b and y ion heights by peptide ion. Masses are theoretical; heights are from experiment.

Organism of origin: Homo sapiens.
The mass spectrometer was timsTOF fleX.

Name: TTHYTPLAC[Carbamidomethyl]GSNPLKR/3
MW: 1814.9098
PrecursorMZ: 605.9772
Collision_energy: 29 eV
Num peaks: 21
340.162 650 b3
416.298 528 y3
466.243 452 y8^2
503.225 452 b4
513.351 434 y4
523.242 659 b9^2
604.273 405 b5
606.830 650 y11^2
627.394 104 y5
657.353 415 y12^2
701.325 631 b6
738.885 999 y13^2
771.447 94 y7
807.414 867 y14^2
814.409 104 b7
821.406 471 b15^2
885.446 519 b8
931.478 198 y8
1002.515 471 y9
1045.477 207 b9
1115.599 94 y10

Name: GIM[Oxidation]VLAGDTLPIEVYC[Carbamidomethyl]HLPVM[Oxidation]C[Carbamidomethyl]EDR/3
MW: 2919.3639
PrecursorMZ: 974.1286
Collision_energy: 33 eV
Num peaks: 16
290.146 309 y2
318.148 262 b3
417.217 999 b4
530.301 678 b5
601.338 678 b6
658.359 440 b7
773.386 630 b8
874.434 535 b9
967.434 844 y15^2
987.518 916 b10
1023.976 856 y16^2
1074.500 571 y17^2
1132.013 321 y18^2
1160.524 678 y19^2
1196.042 690 y20^2
1252.585 630 y21^2

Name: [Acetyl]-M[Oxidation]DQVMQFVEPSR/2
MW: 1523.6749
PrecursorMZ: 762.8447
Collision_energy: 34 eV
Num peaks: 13
359.204 438 y3
433.139 59 b3
488.246 999 y4
532.207 372 b4
587.315 235 y5
663.248 307 b5
734.383 457 y6
791.306 144 b6
862.442 450 y7
938.375 320 b7
993.482 59 y8
1037.443 235 b8
1092.551 353 y9

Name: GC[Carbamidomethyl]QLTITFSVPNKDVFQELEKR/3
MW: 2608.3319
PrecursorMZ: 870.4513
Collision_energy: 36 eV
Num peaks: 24
303.214 312 y2
346.118 422 b3
459.202 513 b4
475.259 623 y7^2
524.793 715 y8^2
560.250 596 b5
673.334 568 b6
674.383 596 y5
751.902 871 y12^2
774.381 202 b7
802.442 522 y6
844.952 605 y14^2
904.456 348 b16^2
918.486 724 y15^2
921.450 422 b8
949.510 110 y7
969.010 550 y16^2
1008.482 394 b9
1025.552 843 y17^2
1048.579 183 y8
1076.076 999 y18^2
1089.549 211 b19^2
1132.618 559 y19^2
1196.647 568 y20^2

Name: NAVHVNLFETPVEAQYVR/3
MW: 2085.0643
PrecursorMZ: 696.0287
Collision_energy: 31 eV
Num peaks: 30
374.709 518 b7^2
383.198 216 y6^2
422.215 308 b4
437.251 475 y3
448.243 265 b8^2
481.259 579 y8^2
512.764 487 b9^2
521.283 247 b5
531.783 395 y9^2
563.288 561 b10^2
565.309 395 y4
596.304 401 y10^2
611.814 432 b11^2
635.326 179 b6
636.346 672 y5
661.349 450 b12^2
748.410 684 b7
765.389 900 y6
864.457 481 y7
895.478 574 b8
901.465 456 y15^2
956.484 290 b17^2
961.510 999 y8
1024.521 721 b9
1062.558 314 y9
1125.569 234 b10
1191.600 290 y10
1321.690 216 b12
1338.669 142 y11
1450.733 154 b13

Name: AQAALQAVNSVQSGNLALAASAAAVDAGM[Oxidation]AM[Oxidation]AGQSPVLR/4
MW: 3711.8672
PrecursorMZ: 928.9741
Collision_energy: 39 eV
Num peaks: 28
271.140 464 b3
342.177 444 b4
455.261 202 b5
484.324 535 y4
571.356 454 y5
583.320 848 b6
654.357 434 b7
660.824 999 y13^2
718.337 807 y14^2
753.425 404 b8
756.436 464 y7
767.871 666 y15^2
803.390 182 y16^2
827.473 565 y8
838.908 686 y17^2
867.468 646 b9
874.427 535 y18^2
953.461 343 y20^2
954.500 474 b10
974.509 424 y9
988.980 696 y21^2
1045.522 434 y22^2
1045.546 91 y10
1053.569 656 b11
1192.581 192 y11
1249.603 343 y12
1320.640 91 y13
1435.667 575 y14